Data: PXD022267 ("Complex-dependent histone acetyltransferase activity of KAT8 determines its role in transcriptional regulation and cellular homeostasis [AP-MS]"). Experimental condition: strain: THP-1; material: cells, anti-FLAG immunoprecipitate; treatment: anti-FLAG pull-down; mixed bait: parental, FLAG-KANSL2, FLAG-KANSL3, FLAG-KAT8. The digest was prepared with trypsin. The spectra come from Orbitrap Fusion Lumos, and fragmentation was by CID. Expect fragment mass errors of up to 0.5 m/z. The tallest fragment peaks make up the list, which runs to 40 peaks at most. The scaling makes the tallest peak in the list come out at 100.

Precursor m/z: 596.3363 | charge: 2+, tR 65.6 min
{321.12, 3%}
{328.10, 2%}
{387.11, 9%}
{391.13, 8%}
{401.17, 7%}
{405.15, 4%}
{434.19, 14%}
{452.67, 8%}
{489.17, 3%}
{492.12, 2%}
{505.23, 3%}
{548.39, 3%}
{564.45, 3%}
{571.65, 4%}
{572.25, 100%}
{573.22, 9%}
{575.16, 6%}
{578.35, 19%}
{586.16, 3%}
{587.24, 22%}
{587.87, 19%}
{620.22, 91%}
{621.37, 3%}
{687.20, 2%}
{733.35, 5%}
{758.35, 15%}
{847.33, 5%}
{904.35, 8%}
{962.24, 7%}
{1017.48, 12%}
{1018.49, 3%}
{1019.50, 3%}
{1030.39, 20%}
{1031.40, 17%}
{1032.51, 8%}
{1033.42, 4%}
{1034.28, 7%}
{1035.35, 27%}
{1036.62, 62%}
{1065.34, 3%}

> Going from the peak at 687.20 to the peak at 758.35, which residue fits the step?
The step is 71.15; alanine (A) has residue mass 71.04 and matches it.

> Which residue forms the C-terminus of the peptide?
R, arginine.

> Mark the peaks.
572.25,y5
687.20,y6
758.35,y7
434.19,b1
505.23,b2
620.22,b3
733.35,b4
847.33,b5
904.35,b6
1017.48,b7
328.10,y3-NH3
587.24,p-H2O(2+)
573.22,y5+i
621.37,b3+i
1018.49,b7+i

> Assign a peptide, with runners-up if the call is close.
(+304.21)-EADINGLR
How sure: firm, 99%

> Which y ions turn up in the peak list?
y5, y6 and y7.

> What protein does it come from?
Keratin, type I cuticular Ha2 (KRT32, Q14532), residues 196 to 203 (shared; other genes: 11).